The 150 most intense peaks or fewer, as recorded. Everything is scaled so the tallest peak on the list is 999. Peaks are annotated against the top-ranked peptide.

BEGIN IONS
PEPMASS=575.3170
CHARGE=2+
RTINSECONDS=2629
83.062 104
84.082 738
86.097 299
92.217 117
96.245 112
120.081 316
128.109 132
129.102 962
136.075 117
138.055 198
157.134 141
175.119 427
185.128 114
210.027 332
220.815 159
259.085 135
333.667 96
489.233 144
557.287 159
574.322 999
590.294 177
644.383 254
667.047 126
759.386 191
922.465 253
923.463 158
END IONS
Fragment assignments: y1 175.119, y5 644.383, y6 759.386, y7 922.465, b4-NH3 489.233, imm K-NH3 84.082, imm L/I 86.097, imm Y 136.075, y7+i 923.463
Proposed peptide: KVYDQLVER [confident, 99%]
Modified residues: none
Calculated mass: 1148.6190 Da
Precursor mass error: +0.4 ppm
Matched intensity: 37%
Bonds covered: 4 of 8
Source protein: Riboflavin biosynthesis protein RibBA (ribAB, A0A0H2UN41)
Residues: 199-207
Species: Streptococcus pneumoniae
Neutral mass: 1148.619 Da
Residues the ladder does not order: K1-V2, Q5-E8

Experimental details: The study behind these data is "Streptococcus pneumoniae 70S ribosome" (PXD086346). The specimen is from Streptococcus pneumoniae TIGR4. The sample: strain: TIGR4; material: purified 70S ribosome; extract: in-gel trypsin digest, three gel slices. The protease here was trypsin. Analysis was carried out on Q Exactive HF.